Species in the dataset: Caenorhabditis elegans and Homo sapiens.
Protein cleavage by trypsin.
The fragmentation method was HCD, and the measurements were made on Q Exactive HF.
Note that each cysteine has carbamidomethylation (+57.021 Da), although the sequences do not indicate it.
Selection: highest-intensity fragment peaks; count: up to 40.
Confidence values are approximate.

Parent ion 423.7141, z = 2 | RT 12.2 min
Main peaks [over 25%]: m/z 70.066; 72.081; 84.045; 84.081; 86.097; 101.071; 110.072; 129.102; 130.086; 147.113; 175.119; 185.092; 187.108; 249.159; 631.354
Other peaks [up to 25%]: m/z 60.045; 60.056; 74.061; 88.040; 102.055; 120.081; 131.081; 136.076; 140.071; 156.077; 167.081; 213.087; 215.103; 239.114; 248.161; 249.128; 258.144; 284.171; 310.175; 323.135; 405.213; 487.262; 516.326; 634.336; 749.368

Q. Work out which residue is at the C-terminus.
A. K (lysine).

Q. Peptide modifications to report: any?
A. Nope.

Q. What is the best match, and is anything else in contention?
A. PDGTEVTK (confidence 0.98)

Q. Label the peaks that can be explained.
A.
  147.11 y1
  248.16 y2
  634.34 y6
  749.37 y7
  213.09 b2
  129.10 y1-H2O
  130.09 y1-NH3
  185.09 a2
  70.07 immonium P
  72.08 immonium V
  74.06 immonium T
  84.05 immonium E-H2O
  84.08 immonium K-NH3
  88.04 immonium D
  102.06 immonium E